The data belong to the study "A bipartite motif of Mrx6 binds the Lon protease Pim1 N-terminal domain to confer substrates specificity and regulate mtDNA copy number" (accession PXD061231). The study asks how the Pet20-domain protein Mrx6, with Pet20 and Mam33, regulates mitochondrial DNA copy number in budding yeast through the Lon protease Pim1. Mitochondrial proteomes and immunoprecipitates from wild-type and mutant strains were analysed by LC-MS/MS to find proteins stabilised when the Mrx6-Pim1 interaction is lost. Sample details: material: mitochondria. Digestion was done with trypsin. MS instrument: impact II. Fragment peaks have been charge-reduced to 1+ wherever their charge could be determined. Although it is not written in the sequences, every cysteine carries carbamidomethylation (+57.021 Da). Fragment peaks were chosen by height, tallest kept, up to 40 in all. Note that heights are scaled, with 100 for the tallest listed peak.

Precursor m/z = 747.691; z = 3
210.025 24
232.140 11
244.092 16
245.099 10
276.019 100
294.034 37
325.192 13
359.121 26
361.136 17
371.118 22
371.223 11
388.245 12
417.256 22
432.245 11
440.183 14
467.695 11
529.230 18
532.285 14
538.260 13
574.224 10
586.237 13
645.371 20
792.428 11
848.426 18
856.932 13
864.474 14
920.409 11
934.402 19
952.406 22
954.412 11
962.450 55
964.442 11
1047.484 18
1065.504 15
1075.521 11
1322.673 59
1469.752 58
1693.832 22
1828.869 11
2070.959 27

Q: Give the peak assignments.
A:
y2	232.140
y4	417.256
y5	532.285
y6	645.371
y7	792.428
y8 2+	432.245
y13	1322.673
y14	1469.752
y16 2+	856.932
y19	2070.959
b5	529.230
b6	586.237
y16-NH3 2+	848.426
internal-DQD	359.121
internal-STGD	361.136

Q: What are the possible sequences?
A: AVDQDGWFSTGDVAFIDGKGR
Confidence: almost certain

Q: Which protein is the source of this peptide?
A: Long-chain-fatty-acid--CoA ligase 2 (FAA2, P39518), residues 563 to 583.

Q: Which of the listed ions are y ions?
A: y2, y4, y5, y6, y7, y8, y13, y14, y16 and y19.

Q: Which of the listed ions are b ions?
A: b5 and b6.

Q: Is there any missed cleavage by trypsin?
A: After K19; 1 in total.